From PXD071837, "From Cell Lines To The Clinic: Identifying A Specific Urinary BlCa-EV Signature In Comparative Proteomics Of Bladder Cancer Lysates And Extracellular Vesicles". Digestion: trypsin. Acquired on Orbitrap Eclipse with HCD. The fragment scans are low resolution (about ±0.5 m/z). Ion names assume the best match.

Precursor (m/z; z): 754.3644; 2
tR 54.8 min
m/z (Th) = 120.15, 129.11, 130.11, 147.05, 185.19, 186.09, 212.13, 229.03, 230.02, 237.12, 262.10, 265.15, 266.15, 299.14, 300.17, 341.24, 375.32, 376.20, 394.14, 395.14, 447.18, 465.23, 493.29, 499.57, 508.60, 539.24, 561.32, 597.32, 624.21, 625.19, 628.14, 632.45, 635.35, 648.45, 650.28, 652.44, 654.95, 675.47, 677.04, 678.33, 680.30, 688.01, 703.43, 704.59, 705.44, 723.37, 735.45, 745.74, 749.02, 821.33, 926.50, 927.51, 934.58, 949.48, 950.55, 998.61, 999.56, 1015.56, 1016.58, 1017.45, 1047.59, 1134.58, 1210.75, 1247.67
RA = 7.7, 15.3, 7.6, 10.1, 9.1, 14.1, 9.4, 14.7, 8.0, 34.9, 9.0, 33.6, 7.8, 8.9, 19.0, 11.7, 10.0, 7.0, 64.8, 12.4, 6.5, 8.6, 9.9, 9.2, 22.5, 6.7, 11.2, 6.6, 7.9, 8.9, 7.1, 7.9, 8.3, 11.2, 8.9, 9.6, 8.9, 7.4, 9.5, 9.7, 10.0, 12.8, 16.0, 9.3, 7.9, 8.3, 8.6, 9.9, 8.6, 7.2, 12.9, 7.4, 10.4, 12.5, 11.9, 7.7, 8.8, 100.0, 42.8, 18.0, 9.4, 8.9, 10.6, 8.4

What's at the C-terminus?
The residue is arginine (R).

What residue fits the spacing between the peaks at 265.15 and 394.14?
With a residue mass of 129.04, glutamate (E) matches the gap of 128.99.

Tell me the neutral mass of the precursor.
1506.714 Da, found by subtracting 1.00728 from the m/z and multiplying the difference by 2.

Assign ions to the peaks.
y6 at 703.43, y9 +PNT at 1015.56, b2 +TY at 265.15, b3 +E at 394.14, a2 at 237.12, a4 at 465.23, y4 or b4 at 493.29, b3 isotope at 395.14, y6 isotope at 704.59, y9 isotope at 1016.58

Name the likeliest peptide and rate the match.
TYEVPNTPLC[+57.0215]SAR (confidence 99%)

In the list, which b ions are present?
b2 and b3.

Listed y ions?
y6 and y9.

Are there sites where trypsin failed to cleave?
Zero missed sites.